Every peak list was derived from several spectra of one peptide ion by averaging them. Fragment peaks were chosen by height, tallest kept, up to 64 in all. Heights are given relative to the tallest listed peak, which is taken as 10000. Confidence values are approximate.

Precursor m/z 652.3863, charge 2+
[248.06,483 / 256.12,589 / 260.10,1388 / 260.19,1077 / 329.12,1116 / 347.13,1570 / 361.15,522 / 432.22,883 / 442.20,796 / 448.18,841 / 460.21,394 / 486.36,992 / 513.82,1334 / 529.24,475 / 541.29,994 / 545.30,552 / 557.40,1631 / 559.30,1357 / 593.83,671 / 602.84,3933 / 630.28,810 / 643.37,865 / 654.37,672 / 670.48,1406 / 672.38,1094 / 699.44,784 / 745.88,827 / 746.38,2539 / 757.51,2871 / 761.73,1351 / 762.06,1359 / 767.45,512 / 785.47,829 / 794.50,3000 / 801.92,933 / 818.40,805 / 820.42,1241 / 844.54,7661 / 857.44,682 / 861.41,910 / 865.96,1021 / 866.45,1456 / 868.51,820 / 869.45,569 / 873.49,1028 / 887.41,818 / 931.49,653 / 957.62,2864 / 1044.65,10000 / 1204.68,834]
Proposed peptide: VC[Carbamidomethyl]SLSSLALILK
Conf.: 0.99
Runners-up: nothing close
Modifications: carbamidomethylation on C2; Molecular formula: C58H106N14O17S; Source protein: Sucrose-phosphatase 1 (SPP1, Q9FQ11); Organism: Zea mays; Stretches of unproven order: L11-K12
Peak identities:
1044.65,y10
844.54,y8
602.84,y11++
757.51,y7
957.62,y9
557.40,y5
347.13,b3
670.48,y6
260.10,b2
513.82,y10-H2O++
329.12,b3-H2O
260.19,y2
486.36,y4
432.22,a4
643.37,prec-H2O++
448.18,int(C[Carbamidomethyl]SLS)
1204.68,y11
818.40,b8
442.20,b4-H2O
593.83,y11-H2O++
931.49,b9
361.15,int(C[Carbamidomethyl]SL)
248.06,int(C[Carbamidomethyl]S)
529.24,b5-H2O
460.21,b4

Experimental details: Sample source (organism): Zea mays. Fragmented by CID.